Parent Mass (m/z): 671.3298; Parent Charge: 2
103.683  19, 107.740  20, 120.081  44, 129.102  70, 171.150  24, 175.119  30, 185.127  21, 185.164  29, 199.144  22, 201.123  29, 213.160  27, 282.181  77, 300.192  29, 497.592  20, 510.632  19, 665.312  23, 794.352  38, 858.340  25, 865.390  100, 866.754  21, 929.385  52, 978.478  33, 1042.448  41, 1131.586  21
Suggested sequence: LSVIAEM[+15.9949]EFMR
Estimated confidence: 75%
Next best: LSVIAEMEFM[+15.9949]R [25%]
The peaks do not settle the modification site.
Protein's organism: Aspergillus brasiliensis
Observed mass: 1340.645 Da
What each peak is for the first candidate: 175.119 = y_1 | 858.340 = y_6 | 929.385 = y_7 | 201.123 = b_2 | 300.192 = b_3 | 794.352 = y_6-CH4SO | 865.390 = y_7-CH4SO | 282.181 = b_3-H2O | 120.081 = Imm-F

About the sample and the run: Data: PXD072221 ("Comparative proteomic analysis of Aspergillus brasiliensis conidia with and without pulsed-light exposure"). Sampled organism(s): Aspergillus brasiliensis CBS 101740. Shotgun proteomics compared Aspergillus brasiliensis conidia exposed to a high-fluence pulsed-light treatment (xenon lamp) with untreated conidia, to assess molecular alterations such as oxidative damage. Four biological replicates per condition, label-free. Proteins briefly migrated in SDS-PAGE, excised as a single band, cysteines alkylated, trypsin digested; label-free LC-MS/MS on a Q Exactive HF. Sample conditions: strain: CBS 101740; material: conidia; treatment: untreated control; dose: 0 J/cm2. Digestion was done with trypsin. The instrument used was Q Exactive HF.